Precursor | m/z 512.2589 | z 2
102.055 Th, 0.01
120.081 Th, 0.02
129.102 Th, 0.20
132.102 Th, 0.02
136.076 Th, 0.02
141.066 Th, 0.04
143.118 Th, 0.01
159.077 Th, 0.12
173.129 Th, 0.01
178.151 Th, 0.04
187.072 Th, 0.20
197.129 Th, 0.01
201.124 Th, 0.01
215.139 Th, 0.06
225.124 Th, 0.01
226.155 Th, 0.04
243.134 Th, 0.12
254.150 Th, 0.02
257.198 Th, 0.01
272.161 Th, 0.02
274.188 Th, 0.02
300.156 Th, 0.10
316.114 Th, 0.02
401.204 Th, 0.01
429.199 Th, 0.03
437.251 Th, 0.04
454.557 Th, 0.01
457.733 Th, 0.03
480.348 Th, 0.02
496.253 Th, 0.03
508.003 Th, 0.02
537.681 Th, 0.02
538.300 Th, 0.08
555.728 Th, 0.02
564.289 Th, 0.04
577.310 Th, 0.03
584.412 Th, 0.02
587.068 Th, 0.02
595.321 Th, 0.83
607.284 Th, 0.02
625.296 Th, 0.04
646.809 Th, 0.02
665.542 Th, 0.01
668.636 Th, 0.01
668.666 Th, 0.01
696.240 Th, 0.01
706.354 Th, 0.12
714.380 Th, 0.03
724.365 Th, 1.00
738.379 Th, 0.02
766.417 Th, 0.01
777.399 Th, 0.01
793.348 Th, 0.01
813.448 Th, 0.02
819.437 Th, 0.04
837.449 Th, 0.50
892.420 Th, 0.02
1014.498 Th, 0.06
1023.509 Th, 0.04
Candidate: GEIEGTYRV
Certainty: secure, 99%
Other candidates: none in contention
Chemical formula: C44H70N12O16
Matched intensity: 77%
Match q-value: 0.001
Taxon: Homo sapiens
Measured neutral mass: 1022.503 Da
Stretches of unproven order: G1-E2, R8-V9
Assignments:
102.055 Th, 0.01 [imm. E]
120.081 Th, 0.02 [?]
129.102 Th, 0.20 [?]
132.102 Th, 0.02 [?]
136.076 Th, 0.02 [imm. Y]
141.066 Th, 0.04 [?]
143.118 Th, 0.01 [?]
159.077 Th, 0.12 [a2]
173.129 Th, 0.01 [?]
178.151 Th, 0.04 [?]
187.072 Th, 0.20 [b2]
197.129 Th, 0.01 [?]
201.124 Th, 0.01 [?]
215.139 Th, 0.06 [EI-CO internal]
225.124 Th, 0.01 [EI-H2O internal]
226.155 Th, 0.04 [?]
243.134 Th, 0.12 [EI internal]
254.150 Th, 0.02 [?]
257.198 Th, 0.01 [?]
272.161 Th, 0.02 [a3]
274.188 Th, 0.02 [y2]
300.156 Th, 0.10 [b3]
316.114 Th, 0.02 [?]
401.204 Th, 0.01 [a4]
429.199 Th, 0.03 [b4]
437.251 Th, 0.04 [y3]
454.557 Th, 0.01 [?]
457.733 Th, 0.03 [?]
480.348 Th, 0.02 [?]
496.253 Th, 0.03 [?]
508.003 Th, 0.02 [?]
537.681 Th, 0.02 [?]
538.300 Th, 0.08 [y4]
555.728 Th, 0.02 [?]
564.289 Th, 0.04 [?]
577.310 Th, 0.03 [y5-H2O]
584.412 Th, 0.02 [?]
587.068 Th, 0.02 [?]
595.321 Th, 0.83 [y5]
607.284 Th, 0.02 [?]
625.296 Th, 0.04 [?]
646.809 Th, 0.02 [?]
665.542 Th, 0.01 [?]
668.636 Th, 0.01 [?]
668.666 Th, 0.01 [?]
696.240 Th, 0.01 [?]
706.354 Th, 0.12 [y6-H2O]
714.380 Th, 0.03 [?]
724.365 Th, 1.00 [y6]
738.379 Th, 0.02 [?]
766.417 Th, 0.01 [?]
777.399 Th, 0.01 [?]
793.348 Th, 0.01 [?]
813.448 Th, 0.02 [?]
819.437 Th, 0.04 [y7-H2O]
837.449 Th, 0.50 [y7]
892.420 Th, 0.02 [?]
1014.498 Th, 0.06 [?]
1023.509 Th, 0.04 [precursor]

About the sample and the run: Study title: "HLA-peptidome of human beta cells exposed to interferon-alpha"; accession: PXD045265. The sample material stems from Homo sapiens. Conditions of this sample: strain: ECN90 beta-cell line; material: pancreatic beta cells; treatment: interferon-alpha; fraction: odd HPLC fractions pool. The samples were not digested with a protease. Instrument = Q Exactive HF.